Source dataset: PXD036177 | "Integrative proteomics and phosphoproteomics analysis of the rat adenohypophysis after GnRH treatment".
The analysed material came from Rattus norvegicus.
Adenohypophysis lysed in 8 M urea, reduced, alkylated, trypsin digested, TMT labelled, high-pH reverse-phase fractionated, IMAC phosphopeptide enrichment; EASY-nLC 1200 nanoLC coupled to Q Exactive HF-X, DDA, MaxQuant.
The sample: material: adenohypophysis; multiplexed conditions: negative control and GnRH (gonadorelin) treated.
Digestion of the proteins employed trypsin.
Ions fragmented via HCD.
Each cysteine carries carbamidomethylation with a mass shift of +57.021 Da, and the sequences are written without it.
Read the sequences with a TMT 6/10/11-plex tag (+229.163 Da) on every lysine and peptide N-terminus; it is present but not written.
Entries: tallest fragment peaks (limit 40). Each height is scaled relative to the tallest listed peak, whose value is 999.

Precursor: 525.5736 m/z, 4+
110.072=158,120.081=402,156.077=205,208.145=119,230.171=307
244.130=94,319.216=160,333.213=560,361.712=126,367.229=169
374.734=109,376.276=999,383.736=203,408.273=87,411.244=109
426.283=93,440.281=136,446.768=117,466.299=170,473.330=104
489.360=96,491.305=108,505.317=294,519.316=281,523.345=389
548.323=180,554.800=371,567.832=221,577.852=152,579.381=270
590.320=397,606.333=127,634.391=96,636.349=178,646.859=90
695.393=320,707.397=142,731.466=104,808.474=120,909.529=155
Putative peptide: DLKPQNLLIDDK (0.99)
Chemical formula: C86[13C]12H166N19[15N]3O27 | Monoisotopic mass: 2098.2606 Da | Error: +2.2 ppm | Matched intensity: 22% | Bonds covered: 6 of 11 | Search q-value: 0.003 | Protein: Cyclin-dependent kinase 1 (Cdk1, P39951) | Organism: Rattus norvegicus
Fragment annotation:
ion	m/z
cleaved tag	230.171
y1	376.276
b3²⁺	408.273
y2	491.305
b6²⁺	577.852
y3	606.333
b7²⁺	634.391